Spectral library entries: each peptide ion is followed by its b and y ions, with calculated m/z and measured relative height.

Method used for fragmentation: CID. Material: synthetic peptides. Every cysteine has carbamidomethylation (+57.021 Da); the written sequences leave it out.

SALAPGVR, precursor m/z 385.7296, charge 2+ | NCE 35
159.076	21	b2
175.119	6	y1
214.634	9	y4++
250.153	1	y5++
272.160	33	b3
274.187	1	y2
306.695	30	y6++
331.209	1	y3
342.214	2	y7++
343.198	60	b4
428.262	100	y4
440.250	1	b5
497.272	1	b6
499.299	52	y5
596.340	1	b7
612.383	64	y6
683.420	1	y7

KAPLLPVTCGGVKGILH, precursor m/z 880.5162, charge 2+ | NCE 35
269.161	2	y2
297.192	1	b3
382.245	1	y3
410.276	1	b4
439.266	4	y4
519.294	1	b10++
521.279	1	y10++
523.360	17	b5
567.361	4	y5
597.339	1	b12++
619.340	14	y12++
620.413	1	b6
661.387	1	b13++
666.430	1	y6
675.882	8	y13++
689.897	2	b14++
719.481	4	b7
723.451	1	y7
732.424	2	y14++
746.439	6	b15++
780.950	77	y15++
802.981	14	b16++
816.469	14	y16++
820.529	2	b8
940.503	4	y9
980.560	2	b9
1037.581	1	b10
1041.551	9	y10
1094.603	1	b11
1140.619	2	y11
1193.671	7	b12
1237.672	100	y12
1321.766	6	b13
1350.756	7	y13
1378.787	1	b14
1463.840	1	y14
1491.872	8	b15
1560.893	2	y15
1604.956	9	b16
1631.930	1	y16

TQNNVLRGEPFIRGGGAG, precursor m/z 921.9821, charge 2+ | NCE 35
318.141	1	y5
344.156	1	b3
416.227	1	y9++
458.199	3	b4
474.242	5	y6
509.259	1	y11++
555.289	2	b10++
557.268	6	b5
587.310	6	y12++
587.326	6	y7
628.823	2	b11++
643.852	2	y13++
670.352	3	b6
685.365	3	b12++
693.386	8	y14++
734.394	6	y8
750.408	11	y15++
763.415	35	b13++
791.926	3	b14++
807.429	9	y16++
820.437	2	b15++
826.453	19	b7
831.447	100	y9
848.948	6	b16++
871.458	13	y17++
883.474	17	b8
884.466	13	b17++
960.490	6	y10
1012.517	79	b9
1017.511	39	y11
1109.570	2	b10
1173.612	2	y12
1256.638	9	b11
1286.696	2	y13
1369.722	12	b12
1385.765	1	y14
1499.808	1	y15
1613.851	1	y16

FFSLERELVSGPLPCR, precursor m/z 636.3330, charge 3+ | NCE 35
216.605	2	y3++
273.147	1	y4++
295.144	8	b2
321.673	35	y5++
335.150	1	y2
350.184	16	y6++
382.176	3	b3
390.706	1	b6++
393.700	22	y7++
432.202	61	y3
443.234	11	y8++
455.227	3	b7++
495.260	2	b4
511.769	22	b8++
545.286	7	y4
561.303	57	b9++
564.298	3	y10++
604.819	26	b10++
624.303	68	b5
642.339	100	y5
642.348	100	y11++
681.856	4	b12++
699.361	39	y6
706.869	6	y12++
738.398	33	b13++
763.411	8	y13++
780.404	3	b6
786.393	89	y7
806.927	79	y14++
866.940	5	b15++
880.462	5	y15++
885.461	13	y8
909.446	4	b7
998.545	1	y9
1022.531	19	b8
1121.599	22	b9
1127.588	1	y10
1208.631	9	b10
1265.652	14	b11
1283.689	1	y11
1362.705	1	b12
1475.789	1	b13
1572.842	1	b14

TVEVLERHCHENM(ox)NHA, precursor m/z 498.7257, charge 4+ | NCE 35
171.082	1	y3++
201.123	10	b2
227.114	1	y2
301.621	1	y5++
322.179	1	b8+++
330.166	1	b3
341.157	1	y3
366.142	1	y6++
375.522	1	b9+++
414.235	1	b7++
421.208	1	b10+++
429.234	1	b4
434.672	1	y7++
441.181	1	y10+++
464.223	1	b11+++
482.764	8	b8++
484.195	2	y11+++
488.192	1	y4
514.687	1	y8++
521.890	4	y12+++
542.318	1	b5
551.249	1	b13+++
554.912	16	y13+++
562.779	1	b9++
583.217	1	y9++
589.263	1	b14+++
597.927	100	y14+++
602.235	1	y5
630.949	5	y15+++
631.309	14	b10++
634.949	2	b15+++
661.267	1	y10++
671.361	1	b6
725.789	1	y11++
731.278	1	y6
752.852	1	b12++
782.331	1	y12++
826.369	1	b13++
827.462	1	b7
831.865	1	y13++
868.337	1	y7
896.386	1	y14++
964.521	1	b8

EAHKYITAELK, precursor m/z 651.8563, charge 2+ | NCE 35
201.087	2	b2
260.197	29	y2
315.156	2	b5++
338.146	22	b3
371.698	6	b6++
389.239	5	y3
419.239	1	y7++
460.277	6	y4
466.241	17	b4
483.287	5	y8++
522.261	4	b9++
551.816	100	y9++
561.324	22	y5
578.803	24	b10++
587.335	34	y10++
629.304	22	b5
674.408	34	y6
742.388	10	b6
837.472	99	y7
843.436	10	b7
914.473	8	b8
965.567	44	y8
1043.516	32	b9
1102.625	2	y9
1156.600	15	b10
1173.663	2	y10